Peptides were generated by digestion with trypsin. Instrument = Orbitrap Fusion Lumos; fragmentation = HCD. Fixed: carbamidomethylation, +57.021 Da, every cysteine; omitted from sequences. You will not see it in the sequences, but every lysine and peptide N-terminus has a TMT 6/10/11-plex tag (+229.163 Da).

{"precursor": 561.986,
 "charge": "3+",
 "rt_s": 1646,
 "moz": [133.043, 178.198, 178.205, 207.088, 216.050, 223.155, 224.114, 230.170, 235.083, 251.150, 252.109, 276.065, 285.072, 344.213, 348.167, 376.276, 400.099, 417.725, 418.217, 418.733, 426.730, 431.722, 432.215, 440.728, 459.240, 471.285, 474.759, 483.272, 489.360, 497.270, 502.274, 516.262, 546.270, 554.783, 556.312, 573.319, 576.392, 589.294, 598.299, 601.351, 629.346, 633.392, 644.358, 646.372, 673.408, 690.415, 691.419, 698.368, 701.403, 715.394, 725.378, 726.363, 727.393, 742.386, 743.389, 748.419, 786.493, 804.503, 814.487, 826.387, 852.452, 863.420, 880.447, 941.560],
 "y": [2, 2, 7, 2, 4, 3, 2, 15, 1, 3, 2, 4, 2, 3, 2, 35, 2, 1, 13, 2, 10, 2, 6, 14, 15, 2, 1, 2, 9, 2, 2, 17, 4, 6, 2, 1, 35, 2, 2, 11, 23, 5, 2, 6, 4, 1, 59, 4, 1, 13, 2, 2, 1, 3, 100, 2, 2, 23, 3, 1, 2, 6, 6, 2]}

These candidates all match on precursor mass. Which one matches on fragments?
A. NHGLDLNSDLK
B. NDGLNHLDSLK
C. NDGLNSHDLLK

Option B, NDGLNHLDSLK.

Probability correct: 99%
Peak annotations:
223.155 int(HL-CO)
224.114 int(NH-CO)
230.170 whole tag
251.150 int(HL)
252.109 int(NH)
344.213 b1
376.276 y1
431.722 b6-H2O 2+
432.215 b6-NH3 2+
440.728 b6 2+
459.240 b2
471.285 y6 2+
489.360 y2
497.270 b7 2+
516.262 b3
546.270 b8-NH3 2+
554.783 b8 2+
556.312 p-NH3 3+
576.392 y3
589.294 b9-H2O 2+
598.299 b9 2+
601.351 a4
629.346 b4
673.408 y4-H2O
691.419 y4
715.394 a5
725.378 b5-H2O
726.363 b5-NH3
743.389 b5
786.493 y5-H2O
804.503 y5
852.452 a6
863.420 b6-NH3
880.447 b6
941.560 y6